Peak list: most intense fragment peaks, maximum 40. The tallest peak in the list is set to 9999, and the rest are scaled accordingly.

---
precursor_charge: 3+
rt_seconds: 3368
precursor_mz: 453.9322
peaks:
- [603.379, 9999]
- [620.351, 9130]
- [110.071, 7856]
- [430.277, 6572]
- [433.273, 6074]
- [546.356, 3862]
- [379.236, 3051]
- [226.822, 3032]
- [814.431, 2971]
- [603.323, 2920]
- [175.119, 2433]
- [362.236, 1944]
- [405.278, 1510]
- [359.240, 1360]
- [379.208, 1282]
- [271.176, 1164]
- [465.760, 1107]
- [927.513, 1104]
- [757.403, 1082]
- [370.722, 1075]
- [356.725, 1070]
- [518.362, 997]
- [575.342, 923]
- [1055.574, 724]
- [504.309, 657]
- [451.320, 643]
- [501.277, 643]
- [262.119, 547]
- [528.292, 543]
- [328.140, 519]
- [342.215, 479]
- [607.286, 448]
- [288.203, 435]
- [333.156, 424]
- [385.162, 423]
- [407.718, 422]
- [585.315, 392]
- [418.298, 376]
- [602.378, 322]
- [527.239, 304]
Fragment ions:
  175.12 y1
  288.20 y2
  359.24 y3
  430.28 y4
  620.35 y5
  757.40 y6
  379.21 y6^2
  814.43 y7
  407.72 y7^2
  927.51 y8
  362.24 b1
  433.27 b2
  546.36 b3
  603.38 b4
  370.72 b5^2
  465.76 b6^2
  501.28 b7^2
  271.18 y2-NH3
  342.22 y3-NH3
  603.32 y5-NH3
  405.28 a2
  518.36 a3
  262.12 internal-W(kyn)A
  328.14 internal-HW(kyn)
  333.16 internal-W(kyn)AA
  385.16 internal-GHW(kyn)
  110.07 H immonium
Top candidate: (tmtpro)-GALGHW(kyn)AAIR
Conf.: 0.90
Not ruled out: none
Mods: a TMTpro tag on the N-terminus and oxidation to kynurenine on W6
Molecular formula: C55[13C]7H99N17[15N]2O15
Calculated mass: 1358.7744 Da
Share of listed intensity explained: 85%
Stretches of unproven order: none

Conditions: Proteins were proteolysed with trypsin. Acquired on Orbitrap Fusion Lumos.